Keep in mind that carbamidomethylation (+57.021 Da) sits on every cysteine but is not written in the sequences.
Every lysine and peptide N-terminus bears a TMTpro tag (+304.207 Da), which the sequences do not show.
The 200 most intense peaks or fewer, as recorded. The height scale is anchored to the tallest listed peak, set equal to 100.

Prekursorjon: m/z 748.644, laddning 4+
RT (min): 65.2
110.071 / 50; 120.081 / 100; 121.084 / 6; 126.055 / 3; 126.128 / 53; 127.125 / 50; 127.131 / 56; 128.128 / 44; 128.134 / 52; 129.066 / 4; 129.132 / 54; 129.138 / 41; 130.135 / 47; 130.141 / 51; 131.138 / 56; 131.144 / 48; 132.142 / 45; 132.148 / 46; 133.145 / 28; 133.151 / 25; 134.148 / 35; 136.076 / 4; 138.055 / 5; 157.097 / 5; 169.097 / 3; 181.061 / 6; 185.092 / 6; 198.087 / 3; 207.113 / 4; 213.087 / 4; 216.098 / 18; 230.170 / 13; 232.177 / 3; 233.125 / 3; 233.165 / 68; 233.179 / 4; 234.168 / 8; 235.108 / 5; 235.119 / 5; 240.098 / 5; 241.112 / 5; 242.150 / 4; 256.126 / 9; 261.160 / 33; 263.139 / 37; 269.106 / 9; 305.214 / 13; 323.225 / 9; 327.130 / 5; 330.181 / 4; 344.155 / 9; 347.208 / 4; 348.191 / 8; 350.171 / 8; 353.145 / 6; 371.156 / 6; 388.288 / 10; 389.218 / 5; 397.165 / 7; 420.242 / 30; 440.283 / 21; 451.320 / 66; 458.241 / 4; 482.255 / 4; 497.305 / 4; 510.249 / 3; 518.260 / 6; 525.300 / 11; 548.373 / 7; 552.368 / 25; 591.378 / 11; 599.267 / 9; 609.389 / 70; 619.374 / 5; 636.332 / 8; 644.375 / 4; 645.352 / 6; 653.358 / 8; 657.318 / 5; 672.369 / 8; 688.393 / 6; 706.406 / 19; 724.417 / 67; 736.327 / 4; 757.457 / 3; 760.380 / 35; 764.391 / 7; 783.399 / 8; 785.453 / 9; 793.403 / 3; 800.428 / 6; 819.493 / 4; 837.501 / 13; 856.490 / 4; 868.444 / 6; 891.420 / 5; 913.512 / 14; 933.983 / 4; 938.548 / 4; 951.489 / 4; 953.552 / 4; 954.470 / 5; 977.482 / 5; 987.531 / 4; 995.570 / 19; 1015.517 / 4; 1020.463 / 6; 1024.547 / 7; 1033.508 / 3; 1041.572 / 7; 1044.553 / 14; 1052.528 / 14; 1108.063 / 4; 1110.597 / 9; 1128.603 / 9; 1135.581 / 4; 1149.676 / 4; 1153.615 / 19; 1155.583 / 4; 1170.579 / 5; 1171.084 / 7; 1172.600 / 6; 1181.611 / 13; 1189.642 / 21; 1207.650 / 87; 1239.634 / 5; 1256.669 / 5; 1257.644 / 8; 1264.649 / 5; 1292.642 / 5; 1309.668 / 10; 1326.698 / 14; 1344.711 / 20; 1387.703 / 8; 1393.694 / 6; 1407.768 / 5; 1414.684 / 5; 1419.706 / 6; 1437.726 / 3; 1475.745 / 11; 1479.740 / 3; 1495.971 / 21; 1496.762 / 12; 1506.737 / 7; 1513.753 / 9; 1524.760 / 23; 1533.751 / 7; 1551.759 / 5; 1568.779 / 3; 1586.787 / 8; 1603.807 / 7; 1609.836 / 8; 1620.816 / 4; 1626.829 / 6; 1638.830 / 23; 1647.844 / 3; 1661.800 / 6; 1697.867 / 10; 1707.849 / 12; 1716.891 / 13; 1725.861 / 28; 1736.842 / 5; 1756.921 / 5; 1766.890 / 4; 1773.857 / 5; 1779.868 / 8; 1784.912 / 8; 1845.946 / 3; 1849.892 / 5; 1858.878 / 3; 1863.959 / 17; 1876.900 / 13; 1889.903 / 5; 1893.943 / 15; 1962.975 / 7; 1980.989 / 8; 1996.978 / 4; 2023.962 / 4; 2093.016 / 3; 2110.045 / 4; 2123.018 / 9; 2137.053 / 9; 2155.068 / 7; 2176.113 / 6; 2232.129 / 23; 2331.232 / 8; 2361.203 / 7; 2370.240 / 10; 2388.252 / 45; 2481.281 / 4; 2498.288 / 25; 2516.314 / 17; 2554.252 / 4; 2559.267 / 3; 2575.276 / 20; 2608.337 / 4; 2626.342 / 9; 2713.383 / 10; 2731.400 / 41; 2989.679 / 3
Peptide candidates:
#1 LFSQQGYFLQMHPDGTIDGTK, 99%
Modified residues: only the fixed ones
Calculated mass: 2990.5457 Da
Intensity explained: 60%
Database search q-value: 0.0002
Protein: Fibroblast growth factor 12 (Fgf12, P61150)
Species: Rattus norvegicus
Measured neutral mass: 2990.547 Da
Peak labels: 110.071 [imm(H)]; 120.081 [imm(F)]; 121.084 [imm(F) iso1]; 126.128 [reporter]; 127.125 [reporter]; 127.131 [reporter]; 128.128 [reporter]; 128.134 [reporter]; 129.132 [reporter]; 129.138 [reporter]; 130.135 [reporter]; 130.141 [reporter]; 131.138 [reporter]; 131.144 [reporter]; 132.142 [reporter]; 132.148 [reporter]; 133.145 [reporter]; 133.151 [reporter]; 134.148 [reporter]; 136.076 [imm(Y)]; 185.092 [int PD-CO]; 198.087 [int SQ-H2O]; 207.113 [int FS-CO]; 213.087 [int PD]; 216.098 [int SQ]; 233.165 [int FL-CO]; 234.168 [int FL-CO iso1]; 235.108 [int FS]; 235.119 [int HP]; 241.112 [int MH-CO]; 242.150 [int LQ]; 261.160 [int FL]; 269.106 [int MH]; 305.214 [intact tag]; 344.155 [int SQQ]; 371.156 [int PDGT]; 389.218 [int FLQ]; 397.165 [int QMH]; 451.320 [y1]; 510.249 [int LQMH]; 552.368 [y2]; 591.378 [y3-H2O]; 599.267 [int PDGTID]; 609.389 [y3]; 706.406 [y4-H2O]; 724.417 [y4]; 793.403 [y12-H2O++]; 819.493 [y5-H2O]; 837.501 [y5]; 938.548 [y6]; 995.570 [y7]; 1110.597 [y8]; 1128.603 [b7]; 1170.579 [y18++]; 1171.084 [y18++ iso1]; 1189.642 [y9-H2O]; 1207.650 [y9]; 1326.698 [y10-H2O]; 1344.711 [y10]; 1475.745 [y11]; 1586.787 [y12-NH3]; 1603.807 [y12]; 1647.844 [b11]; 1716.891 [y13]; 1756.921 [a12]; 1766.890 [b12-H2O]; 1784.912 [b12]; 1845.946 [y14-H2O]; 1863.959 [y14]; 1996.978 [b14]; 2137.053 [b16-H2O]; 2155.068 [b16]

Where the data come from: Biological source: Rattus norvegicus. Conditions of this sample: material: hippocampus; time: young adult (8 weeks old at start); tmt mix: ethanol gavage and water gavage rats; fraction: 14. Cleavage enzyme: trypsin. MS/MS acquired on Q Exactive HF.